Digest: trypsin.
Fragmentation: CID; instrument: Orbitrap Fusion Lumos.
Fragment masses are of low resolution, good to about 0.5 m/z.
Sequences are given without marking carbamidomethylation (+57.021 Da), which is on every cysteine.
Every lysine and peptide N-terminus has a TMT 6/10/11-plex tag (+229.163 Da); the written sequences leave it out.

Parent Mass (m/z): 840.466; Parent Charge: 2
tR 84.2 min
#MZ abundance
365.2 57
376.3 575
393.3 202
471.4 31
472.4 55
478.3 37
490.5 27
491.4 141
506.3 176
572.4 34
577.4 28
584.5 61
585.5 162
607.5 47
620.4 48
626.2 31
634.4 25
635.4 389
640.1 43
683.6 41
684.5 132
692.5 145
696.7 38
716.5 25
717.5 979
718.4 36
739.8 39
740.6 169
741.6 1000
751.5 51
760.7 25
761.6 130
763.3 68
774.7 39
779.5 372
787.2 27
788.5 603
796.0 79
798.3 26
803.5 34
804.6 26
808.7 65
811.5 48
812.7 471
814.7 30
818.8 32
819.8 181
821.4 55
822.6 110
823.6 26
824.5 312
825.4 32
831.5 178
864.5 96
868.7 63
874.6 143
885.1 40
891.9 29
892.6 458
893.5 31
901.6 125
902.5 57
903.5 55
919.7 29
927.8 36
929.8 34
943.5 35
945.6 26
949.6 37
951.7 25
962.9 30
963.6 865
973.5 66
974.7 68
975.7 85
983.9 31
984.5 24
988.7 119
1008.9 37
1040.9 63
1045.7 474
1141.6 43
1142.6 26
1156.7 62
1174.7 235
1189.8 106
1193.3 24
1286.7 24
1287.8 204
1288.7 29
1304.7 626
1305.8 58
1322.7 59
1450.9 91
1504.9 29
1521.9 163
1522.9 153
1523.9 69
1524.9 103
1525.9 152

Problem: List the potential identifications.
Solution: YLEGSIAPEDK (0.99)

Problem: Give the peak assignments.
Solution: y4 = 717.5; b7 = 963.6; b10 = 1304.7; y5 = 788.5; y1 = 376.3; y8 = 1045.7; b6 = 892.6; b3 = 635.4; b5 = 779.5; y9 = 1174.7; y10 = 1287.8; b1 = 393.3; p-H2O++ = 831.5; b2 = 506.3; b4 = 692.5; b6-H2O = 874.6; y2 = 491.4; b5-H2O = 761.6; y6 = 901.6; y7 = 988.7; b9 = 1189.8; y9-H2O = 1156.7; b10 13C = 1305.8; y6 13C = 902.5; a5 = 751.5; y3 = 620.4; a3 = 607.5; a2 = 478.3; y4 13C = 718.4; b6 13C = 893.5; y10 13C = 1288.7; b7-H2O = 945.6; b10-H2O = 1286.7